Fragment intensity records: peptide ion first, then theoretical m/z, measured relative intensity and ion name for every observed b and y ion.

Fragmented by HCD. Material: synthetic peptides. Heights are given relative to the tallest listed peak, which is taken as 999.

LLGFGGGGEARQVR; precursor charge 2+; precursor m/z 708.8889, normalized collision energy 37
<peaks>
(175.12,999) "y1";
(227.18,559) "b2";
(274.19,60) "y2";
(284.20,559) "b3";
(402.25,170) "y3";
(493.76,90) "y10^2+";
(567.29,230) "y11^2+";
(595.80,579) "y12^2+";
(629.38,210) "y5";
(652.35,390) "y13^2+";
(986.51,240) "y10";
(1015.53,60) "b11";
(1143.59,60) "b12";
(1190.60,210) "y12";
(1242.66,60) "b13"
</peaks>

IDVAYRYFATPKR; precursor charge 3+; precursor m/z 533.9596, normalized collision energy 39
<peaks>
(175.12,539) "y1";
(200.64,20) "y3^2+";
(229.12,290) "b2";
(303.21,30) "y2";
(328.19,30) "b3";
(400.27,180) "y3";
(501.31,60) "y4";
(519.80,40) "y8^2+";
(572.35,120) "y5";
(601.33,160) "y9^2+";
(636.85,500) "y10^2+";
(686.38,849) "y11^2+";
(713.38,20) "b12^2+";
(718.39,20) "b6";
(719.42,100) "y6";
(743.89,999) "y12^2+";
(882.48,130) "y7";
(1099.56,10) "b9"
</peaks>

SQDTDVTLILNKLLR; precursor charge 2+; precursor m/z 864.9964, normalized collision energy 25
<peaks>
(175.12,180) "y1";
(216.10,310) "b2";
(288.20,120) "y2";
(331.12,160) "b3";
(401.29,170) "y3";
(432.17,140) "b4";
(529.38,90) "y4";
(542.37,20) "y9^2+";
(547.20,350) "b5";
(591.90,120) "y10^2+";
(643.42,320) "y5";
(646.27,280) "b6";
(649.41,80) "y11^2+";
(699.94,400) "y12^2+";
(721.40,20) "b13^2+";
(747.32,150) "b7";
(756.51,689) "y6";
(757.45,420) "y13^2+";
(821.48,60) "y14^2+";
(860.40,170) "b8";
(869.59,629) "y7";
(973.48,160) "b9";
(982.68,460) "y8";
(1083.72,999) "y9";
(1086.57,70) "b10";
(1182.79,330) "y10";
(1200.61,30) "b11";
(1297.82,260) "y11";
(1328.71,30) "b12";
(1398.87,130) "y12";
(1441.79,60) "b13";
(1513.89,250) "y13";
(1554.87,120) "b14"
</peaks>

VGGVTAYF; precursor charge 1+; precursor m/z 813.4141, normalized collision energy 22
<peaks>
(214.12,20) "b3";
(313.19,90) "b4";
(329.15,150) "y2";
(400.19,20) "y3";
(414.23,190) "b5";
(485.27,999) "b6";
(501.23,240) "y4";
(600.30,10) "y5";
(648.34,959) "b7";
(657.32,30) "y6";
(714.35,20) "y7"
</peaks>